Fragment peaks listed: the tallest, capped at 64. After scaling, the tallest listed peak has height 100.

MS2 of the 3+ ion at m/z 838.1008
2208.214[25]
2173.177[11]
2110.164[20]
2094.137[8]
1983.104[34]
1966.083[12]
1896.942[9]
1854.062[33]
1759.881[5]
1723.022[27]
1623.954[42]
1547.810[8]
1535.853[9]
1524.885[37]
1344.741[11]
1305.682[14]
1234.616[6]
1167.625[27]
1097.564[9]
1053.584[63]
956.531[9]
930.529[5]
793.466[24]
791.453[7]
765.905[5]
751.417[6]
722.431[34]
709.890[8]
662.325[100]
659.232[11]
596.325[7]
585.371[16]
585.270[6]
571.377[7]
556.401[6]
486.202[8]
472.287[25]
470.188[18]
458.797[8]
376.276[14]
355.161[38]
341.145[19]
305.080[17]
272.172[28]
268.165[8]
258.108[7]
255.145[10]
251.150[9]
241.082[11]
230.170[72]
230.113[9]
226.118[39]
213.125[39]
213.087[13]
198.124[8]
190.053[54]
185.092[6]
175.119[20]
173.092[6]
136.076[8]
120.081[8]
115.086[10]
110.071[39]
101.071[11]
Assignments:
175.119 y1 +R
272.172 y2 +P
472.287 y4 +SI
585.371 y5 +I
722.431 y6 +H
793.466 y7 +A
956.531 y8 +Y
1053.584 y9 +P
1167.625 y10 +N
1524.885 y11 +K[TMT6plex]
1623.954 y12 +V
1723.022 y13 +V
1854.062 y14 +M
1983.104 y15 +E
2208.214 y17 +PQ
190.053 b1 +[Acetyl]-M[Oxidation]
305.080 b2 +D
659.232 b5 +PQE
255.145 y2-NH3
1966.083 y15-NH3
2094.137 y16-NH3
241.082 b2-CH4SO
185.092 internal DP-CO
198.124 internal PQ-CO
213.087 internal DP
226.118 internal PQ
230.113 internal QE-CO
251.150 internal HI
258.108 internal QE
341.145 internal DPQ
355.161 internal PQE
470.188 internal DPQE
486.202 internal PQEM
556.401 internal VVK[TMT6plex]
571.377 internal VK[TMT6plex]N
585.270 internal PQEMV
101.071 immonium Q
110.071 immonium H
136.076 immonium Y
230.170 tag ion
Peptide call: [Acetyl]-M[Oxidation]DPQEMVVK[TMT6plex]NPYAHISIPR (99%)
Theoretical neutral mass: 2511.2817 Da
Share of listed intensity explained: 73%
Bonds covered: 16 of 18
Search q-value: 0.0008
Protein's organism: Homo sapiens
Observed mass: 2511.281 Da
Order taken from the database: P3-Q4, S16-I17

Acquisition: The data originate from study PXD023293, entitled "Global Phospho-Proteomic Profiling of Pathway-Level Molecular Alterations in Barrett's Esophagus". The origin of the sample is Homo sapiens. Sample conditions: material: esophageal biopsy; multiplexed: Barrett's esophagus, paired adjacent normal and non-Barrett's control biopsies. Digestion: trypsin. The mass spectrometer was Q Exactive HF-X. Fragment peaks have been charge-reduced to 1+ wherever their charge could be determined.